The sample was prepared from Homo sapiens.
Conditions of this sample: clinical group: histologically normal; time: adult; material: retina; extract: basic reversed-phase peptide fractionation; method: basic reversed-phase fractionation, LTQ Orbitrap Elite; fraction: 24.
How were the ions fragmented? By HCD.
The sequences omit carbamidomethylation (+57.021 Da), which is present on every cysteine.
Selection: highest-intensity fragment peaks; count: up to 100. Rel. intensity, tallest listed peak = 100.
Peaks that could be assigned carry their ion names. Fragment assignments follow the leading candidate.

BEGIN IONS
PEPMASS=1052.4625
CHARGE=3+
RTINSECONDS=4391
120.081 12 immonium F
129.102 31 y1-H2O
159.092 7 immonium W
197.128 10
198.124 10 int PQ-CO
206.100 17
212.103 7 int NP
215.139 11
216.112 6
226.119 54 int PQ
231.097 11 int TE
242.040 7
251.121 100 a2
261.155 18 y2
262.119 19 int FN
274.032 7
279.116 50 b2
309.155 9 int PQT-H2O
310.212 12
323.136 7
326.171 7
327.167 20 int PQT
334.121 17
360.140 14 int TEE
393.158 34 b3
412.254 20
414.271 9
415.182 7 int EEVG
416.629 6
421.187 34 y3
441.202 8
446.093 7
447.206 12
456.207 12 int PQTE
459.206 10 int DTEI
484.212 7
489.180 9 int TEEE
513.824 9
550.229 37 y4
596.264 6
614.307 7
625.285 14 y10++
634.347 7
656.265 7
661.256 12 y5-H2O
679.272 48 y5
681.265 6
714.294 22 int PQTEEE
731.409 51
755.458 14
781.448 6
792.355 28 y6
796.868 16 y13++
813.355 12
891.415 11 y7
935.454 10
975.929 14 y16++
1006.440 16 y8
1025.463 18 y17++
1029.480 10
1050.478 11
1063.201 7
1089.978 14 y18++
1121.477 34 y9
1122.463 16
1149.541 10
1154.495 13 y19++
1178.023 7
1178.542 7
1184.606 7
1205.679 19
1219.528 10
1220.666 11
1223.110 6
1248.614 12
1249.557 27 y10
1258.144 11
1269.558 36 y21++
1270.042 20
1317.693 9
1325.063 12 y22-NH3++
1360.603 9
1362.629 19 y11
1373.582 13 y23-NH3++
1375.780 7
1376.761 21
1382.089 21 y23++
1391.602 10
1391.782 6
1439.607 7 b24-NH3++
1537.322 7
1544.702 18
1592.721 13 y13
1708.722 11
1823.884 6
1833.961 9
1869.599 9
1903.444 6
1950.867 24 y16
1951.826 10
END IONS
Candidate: MFNPQTEEEVGWDTEIKDDVIEECNK
Chance of being right: 0.99
Mods: only the fixed ones | Calculated monoisotopic mass: 3154.3747 Da | Bonds covered: 18 of 25 | From protein: RNA-binding protein 39 (RBM39, Q14498) | Location: 431-456 | Residues whose order the peaks leave open: M1-F2, P4-Q5, T6-E7, G11-D13, T14-E15, N25-K26